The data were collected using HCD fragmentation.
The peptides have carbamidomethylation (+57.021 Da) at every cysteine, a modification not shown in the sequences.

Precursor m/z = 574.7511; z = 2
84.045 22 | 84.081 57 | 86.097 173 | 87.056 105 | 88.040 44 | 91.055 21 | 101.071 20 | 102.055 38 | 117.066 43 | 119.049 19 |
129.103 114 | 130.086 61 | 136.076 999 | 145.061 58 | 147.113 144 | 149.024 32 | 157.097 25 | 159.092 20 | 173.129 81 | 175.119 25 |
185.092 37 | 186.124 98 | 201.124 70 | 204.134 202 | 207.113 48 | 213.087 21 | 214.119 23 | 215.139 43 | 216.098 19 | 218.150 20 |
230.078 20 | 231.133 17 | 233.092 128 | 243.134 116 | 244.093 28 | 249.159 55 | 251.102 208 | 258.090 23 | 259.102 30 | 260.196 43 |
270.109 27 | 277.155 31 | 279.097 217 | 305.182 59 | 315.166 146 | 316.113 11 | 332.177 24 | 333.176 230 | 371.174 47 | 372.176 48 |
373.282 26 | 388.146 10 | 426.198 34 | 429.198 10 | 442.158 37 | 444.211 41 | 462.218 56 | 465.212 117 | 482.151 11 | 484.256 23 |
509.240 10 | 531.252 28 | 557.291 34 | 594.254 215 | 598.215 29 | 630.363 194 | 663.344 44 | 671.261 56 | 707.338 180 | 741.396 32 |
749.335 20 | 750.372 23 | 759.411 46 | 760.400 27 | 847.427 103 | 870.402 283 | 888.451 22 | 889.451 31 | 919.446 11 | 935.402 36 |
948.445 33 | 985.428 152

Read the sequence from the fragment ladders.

A precursor at m/z 574.7511 with charge 2+ means a neutral mass of 1147.488 Da.

The y series is read from the C-terminus and starts from water plus a proton (19.018):
y1 147.113: +128.095 = K
y2 218.150: +71.037 = A
y3 305.182: +87.032 = S
y4 465.212: +160.030 = C(+57.02)
y5 594.254: +129.042 = E
y6 707.338: +113.084 = L/I
y7 870.402: +163.064 = Y
y8 985.428: +115.026 = D
How far from the last y ion to MH+? 163.07 = Y

Stepping through the b ions from the N-terminus, beginning from a proton (1.007):
b2 279.097: +278.090 = a mass that would fit D + Y, or F + M, or M + M(+15.99)
b3 442.158: +163.061 = Y

For the matched peptide, YDYLECSAK, the calculated mass is 1147.486 Da. The masses do not tell L from I, so that choice is not read from the ladders.

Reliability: secure
Ions assigned: 147.11 is y1+ +K; 218.15 is y2+ +A; 305.18 is y3+ +S; 465.21 is y4+ +C; 594.25 is y5+ +E; 707.34 is y6+ +L; 870.40 is y7+ +Y; 985.43 is y8+ +D; 279.10 is b2+ +YD; 442.16 is b3+ +Y; 129.10 is y1-H2O+; 130.09 is y1-NH3+; 201.12 is y2-NH3+; 251.10 is a2+; 215.14 is internal LE-CO; 243.13 is internal LE; 249.16 is internal YL-CO; 277.16 is internal YL; 84.05 is immonium E-H2O; 84.08 is immonium K-NH3; 86.10 is immonium L/I; 88.04 is immonium D; 102.06 is immonium E; 136.08 is immonium Y